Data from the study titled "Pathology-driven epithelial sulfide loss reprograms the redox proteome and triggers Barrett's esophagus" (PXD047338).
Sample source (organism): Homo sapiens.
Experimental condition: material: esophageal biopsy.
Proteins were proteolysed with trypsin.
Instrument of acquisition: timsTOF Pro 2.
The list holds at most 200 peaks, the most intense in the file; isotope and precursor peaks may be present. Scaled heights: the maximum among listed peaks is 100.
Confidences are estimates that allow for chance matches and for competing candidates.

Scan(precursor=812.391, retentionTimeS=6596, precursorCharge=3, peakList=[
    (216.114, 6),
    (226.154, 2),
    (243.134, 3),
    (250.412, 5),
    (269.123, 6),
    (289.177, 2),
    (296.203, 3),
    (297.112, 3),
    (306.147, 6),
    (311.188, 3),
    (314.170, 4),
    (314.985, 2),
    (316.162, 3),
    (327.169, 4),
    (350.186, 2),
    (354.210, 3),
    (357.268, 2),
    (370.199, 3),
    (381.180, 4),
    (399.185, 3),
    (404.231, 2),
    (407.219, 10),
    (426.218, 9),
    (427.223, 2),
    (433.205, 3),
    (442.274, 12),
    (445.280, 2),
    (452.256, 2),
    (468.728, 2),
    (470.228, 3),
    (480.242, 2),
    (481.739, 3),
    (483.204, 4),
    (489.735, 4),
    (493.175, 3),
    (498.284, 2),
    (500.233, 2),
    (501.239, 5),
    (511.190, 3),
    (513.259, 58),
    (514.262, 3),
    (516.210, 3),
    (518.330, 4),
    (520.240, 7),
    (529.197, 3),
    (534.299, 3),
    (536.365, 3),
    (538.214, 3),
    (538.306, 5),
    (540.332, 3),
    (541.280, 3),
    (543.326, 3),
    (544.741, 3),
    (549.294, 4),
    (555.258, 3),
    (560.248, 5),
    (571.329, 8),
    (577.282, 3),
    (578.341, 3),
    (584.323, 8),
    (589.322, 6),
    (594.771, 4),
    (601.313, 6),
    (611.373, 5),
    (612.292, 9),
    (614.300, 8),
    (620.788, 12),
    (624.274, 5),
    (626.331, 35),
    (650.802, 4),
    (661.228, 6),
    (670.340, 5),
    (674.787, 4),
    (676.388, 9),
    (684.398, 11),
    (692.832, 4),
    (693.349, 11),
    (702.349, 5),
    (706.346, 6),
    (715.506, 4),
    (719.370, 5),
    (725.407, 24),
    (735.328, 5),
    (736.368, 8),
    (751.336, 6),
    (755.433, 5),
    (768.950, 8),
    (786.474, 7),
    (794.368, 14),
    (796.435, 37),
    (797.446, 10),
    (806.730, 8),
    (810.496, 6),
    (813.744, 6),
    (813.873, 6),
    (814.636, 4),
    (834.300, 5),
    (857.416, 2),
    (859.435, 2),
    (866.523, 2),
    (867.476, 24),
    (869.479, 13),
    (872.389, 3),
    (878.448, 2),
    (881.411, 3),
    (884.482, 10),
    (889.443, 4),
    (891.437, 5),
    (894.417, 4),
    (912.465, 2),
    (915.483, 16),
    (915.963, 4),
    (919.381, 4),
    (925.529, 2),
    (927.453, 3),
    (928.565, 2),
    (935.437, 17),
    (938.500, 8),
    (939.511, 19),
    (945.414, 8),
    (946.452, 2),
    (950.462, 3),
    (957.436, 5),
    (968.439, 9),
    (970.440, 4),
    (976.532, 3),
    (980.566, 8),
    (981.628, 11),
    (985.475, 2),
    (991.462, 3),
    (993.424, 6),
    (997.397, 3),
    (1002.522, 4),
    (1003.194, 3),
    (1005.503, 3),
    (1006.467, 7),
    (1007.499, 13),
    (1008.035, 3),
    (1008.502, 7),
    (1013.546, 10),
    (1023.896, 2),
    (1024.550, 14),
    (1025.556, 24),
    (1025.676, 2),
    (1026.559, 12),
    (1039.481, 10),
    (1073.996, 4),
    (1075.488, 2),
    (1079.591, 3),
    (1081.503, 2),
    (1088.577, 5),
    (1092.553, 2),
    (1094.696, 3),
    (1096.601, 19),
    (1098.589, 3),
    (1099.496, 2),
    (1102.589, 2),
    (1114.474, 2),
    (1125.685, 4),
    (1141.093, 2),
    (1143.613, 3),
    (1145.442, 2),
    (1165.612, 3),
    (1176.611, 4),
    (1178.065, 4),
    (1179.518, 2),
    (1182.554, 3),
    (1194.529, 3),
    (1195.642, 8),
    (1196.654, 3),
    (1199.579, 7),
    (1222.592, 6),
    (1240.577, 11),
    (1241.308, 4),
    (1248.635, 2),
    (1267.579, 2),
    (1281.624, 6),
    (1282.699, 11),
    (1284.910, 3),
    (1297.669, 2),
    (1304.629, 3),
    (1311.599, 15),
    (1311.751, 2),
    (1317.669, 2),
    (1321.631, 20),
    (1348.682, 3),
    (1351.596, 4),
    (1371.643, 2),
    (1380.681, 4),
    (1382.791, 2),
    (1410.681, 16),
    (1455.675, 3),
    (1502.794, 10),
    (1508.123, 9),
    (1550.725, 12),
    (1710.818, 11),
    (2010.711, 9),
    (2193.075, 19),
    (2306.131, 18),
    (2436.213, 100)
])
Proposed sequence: LDNLPSLQIEVSRESSSGSEAES via the M+1 peak
Reliability: 30%
Observed mass: 2434.151 Da (M+1 peak)
Labelled peaks:
mz,ion
976.532,b(9)-H2O+